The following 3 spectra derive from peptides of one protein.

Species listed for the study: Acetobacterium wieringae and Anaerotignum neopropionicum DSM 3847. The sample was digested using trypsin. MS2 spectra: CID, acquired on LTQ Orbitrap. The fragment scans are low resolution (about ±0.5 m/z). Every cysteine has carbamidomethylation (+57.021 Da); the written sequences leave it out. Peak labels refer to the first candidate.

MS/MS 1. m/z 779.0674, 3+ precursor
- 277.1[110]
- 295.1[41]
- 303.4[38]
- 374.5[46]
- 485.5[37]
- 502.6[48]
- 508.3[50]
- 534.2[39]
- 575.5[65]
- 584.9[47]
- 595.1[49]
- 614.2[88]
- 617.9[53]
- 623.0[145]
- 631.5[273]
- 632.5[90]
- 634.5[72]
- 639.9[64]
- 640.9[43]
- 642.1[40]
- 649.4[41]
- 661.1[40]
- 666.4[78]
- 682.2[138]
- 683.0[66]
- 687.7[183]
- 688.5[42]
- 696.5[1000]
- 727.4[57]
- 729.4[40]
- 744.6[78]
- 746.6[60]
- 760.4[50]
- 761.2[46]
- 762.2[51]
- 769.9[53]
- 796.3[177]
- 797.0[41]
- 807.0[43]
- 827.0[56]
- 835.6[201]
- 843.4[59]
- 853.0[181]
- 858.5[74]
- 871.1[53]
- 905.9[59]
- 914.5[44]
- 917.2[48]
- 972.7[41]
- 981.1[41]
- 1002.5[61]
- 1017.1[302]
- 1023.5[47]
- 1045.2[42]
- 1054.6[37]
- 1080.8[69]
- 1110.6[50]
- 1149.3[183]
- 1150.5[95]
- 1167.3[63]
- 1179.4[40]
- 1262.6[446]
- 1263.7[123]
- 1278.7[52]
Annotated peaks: y2 at 303.4; y3 at 374.5; y4 at 502.6; b4 at 508.3; y5-NH3 at 614.2; y5 at 631.5; y5 M+1 at 632.5; b6-NH3 at 649.4; b6 at 666.4; b13²⁺ at 682.2; y6 at 744.6; b15²⁺ at 796.3; y14²⁺ at 807.0; y15²⁺ at 835.6; y7 at 843.4; b16²⁺ at 853.0; y16²⁺ at 871.1; b19²⁺ at 1017.1; y19²⁺ at 1045.2; b10 at 1054.6
ID: VFNFSAGPSM[Oxidation]LPVEVLEQAQR
Estimated confidence: firm
Runners-up: none found

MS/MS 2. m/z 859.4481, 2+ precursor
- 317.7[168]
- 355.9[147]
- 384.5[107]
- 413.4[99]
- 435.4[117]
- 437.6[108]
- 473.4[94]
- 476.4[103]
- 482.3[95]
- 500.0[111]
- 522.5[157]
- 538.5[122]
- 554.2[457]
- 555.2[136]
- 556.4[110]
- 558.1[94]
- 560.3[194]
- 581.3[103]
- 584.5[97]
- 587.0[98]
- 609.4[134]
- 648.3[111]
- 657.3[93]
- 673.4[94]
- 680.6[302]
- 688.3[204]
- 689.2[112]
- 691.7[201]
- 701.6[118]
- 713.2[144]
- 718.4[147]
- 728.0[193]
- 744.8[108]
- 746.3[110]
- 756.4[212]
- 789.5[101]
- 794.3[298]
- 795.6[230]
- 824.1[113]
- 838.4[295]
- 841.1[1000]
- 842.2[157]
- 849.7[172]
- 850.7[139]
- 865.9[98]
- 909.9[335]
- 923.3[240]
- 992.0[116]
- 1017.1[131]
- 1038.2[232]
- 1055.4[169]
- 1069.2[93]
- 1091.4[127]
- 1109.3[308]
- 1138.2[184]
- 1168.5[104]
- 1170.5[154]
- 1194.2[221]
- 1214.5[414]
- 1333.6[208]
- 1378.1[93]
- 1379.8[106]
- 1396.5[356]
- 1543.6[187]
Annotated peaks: y5 at 609.4; y14²⁺ at 824.1; b8 at 923.3; b9 at 1038.2; y9 at 1055.4; b10-H2O at 1091.4; b10 at 1109.3; y10 at 1170.5; y11 at 1333.6; b13 at 1396.5; b14 at 1543.6
ID: ASLLYDFLDASSLFR
Estimated confidence: firm
Runners-up: none found

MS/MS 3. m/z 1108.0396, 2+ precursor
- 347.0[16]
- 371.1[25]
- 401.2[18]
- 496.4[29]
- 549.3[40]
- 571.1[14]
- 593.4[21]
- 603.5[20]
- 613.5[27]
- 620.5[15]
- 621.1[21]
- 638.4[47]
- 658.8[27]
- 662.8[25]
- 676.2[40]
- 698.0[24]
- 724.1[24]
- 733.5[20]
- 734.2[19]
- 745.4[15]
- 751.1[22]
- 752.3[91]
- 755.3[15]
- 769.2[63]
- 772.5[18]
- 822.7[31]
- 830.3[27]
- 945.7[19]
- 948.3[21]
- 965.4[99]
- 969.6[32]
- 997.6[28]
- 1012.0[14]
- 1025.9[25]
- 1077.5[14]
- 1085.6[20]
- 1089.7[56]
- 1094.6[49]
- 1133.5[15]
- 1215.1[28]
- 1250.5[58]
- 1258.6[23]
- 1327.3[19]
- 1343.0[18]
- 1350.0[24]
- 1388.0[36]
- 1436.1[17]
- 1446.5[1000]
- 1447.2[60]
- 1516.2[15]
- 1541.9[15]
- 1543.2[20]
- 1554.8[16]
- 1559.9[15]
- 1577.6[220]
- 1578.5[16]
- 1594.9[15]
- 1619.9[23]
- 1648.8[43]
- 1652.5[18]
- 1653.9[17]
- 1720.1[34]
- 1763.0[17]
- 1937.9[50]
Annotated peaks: y4 at 496.4; b5-H2O at 549.3; b6-NH3 at 621.1; b6 at 638.4; y13²⁺ at 724.1; b7-H2O at 751.1; b7-NH3 at 752.3; b7 at 769.2; b9-NH3 at 948.3; b9 or y8 at 965.4; b10 at 1094.6; b11-H2O at 1133.5; y13 at 1446.5; y14 at 1577.6; y14 M+1 at 1578.5; y15 at 1648.8; b18 at 1937.9
ID: ASMYNAMPVEGVEQLVAFMK
Estimated confidence: firm
Runners-up: none found

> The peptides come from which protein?
Phosphoserine aminotransferase (serC, A0A136WHW9, Anaerotignum neopropionicum).

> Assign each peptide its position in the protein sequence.
VFNFSAGPSMLPVEVLEQAQR (5-25), ASLLYDFLDASSLFR (272-286), ASMYNAMPVEGVEQLVAFMK (335-354).

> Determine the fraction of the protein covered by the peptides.
16% of the sequence (56 out of 361 residues).